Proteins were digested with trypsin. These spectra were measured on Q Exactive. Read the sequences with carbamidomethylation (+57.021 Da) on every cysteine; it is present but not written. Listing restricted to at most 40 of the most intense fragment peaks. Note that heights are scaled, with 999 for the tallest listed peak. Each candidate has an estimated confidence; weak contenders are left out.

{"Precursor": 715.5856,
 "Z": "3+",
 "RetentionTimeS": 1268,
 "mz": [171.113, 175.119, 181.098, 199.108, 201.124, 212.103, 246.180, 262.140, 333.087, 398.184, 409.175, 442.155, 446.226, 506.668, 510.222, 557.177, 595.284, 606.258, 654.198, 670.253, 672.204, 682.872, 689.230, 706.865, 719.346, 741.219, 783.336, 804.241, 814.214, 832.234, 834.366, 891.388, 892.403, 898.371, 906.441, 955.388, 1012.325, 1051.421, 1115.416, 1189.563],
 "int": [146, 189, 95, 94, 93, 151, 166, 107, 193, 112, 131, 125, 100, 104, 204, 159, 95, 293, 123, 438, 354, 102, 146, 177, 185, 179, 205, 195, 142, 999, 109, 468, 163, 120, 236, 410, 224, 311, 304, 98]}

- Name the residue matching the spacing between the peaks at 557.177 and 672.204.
  The observed gap, 115.027, agrees with the residue mass of aspartate (D), 115.027.

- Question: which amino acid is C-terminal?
  Residue: lysine (K).

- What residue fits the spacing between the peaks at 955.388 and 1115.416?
  Here the gap is 160.028, a match for cysteine (C) with carbamidomethylation with its residue mass of 160.031.

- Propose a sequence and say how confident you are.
  1. SCGHDDCPTCGDICTM(+15.99)DK: high

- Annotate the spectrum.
  y2: 262.14
y3: 409.18
y4: 510.22
y5: 670.25
y6: 783.34
y7: 898.37
y8: 955.39
y9: 1115.42
b5: 557.18
b6: 672.20
b7: 832.23
y4-64: 446.23
y5-64: 606.26
y7-64: 834.37
y8-64: 891.39
y9-64: 1051.42
b6-18: 654.20
b9-18: 1012.33
b9-18^2: 506.67
a7: 804.24
PT-28 internal: 171.11
PT-18 internal: 181.10
PT internal: 199.11
CGD internal: 333.09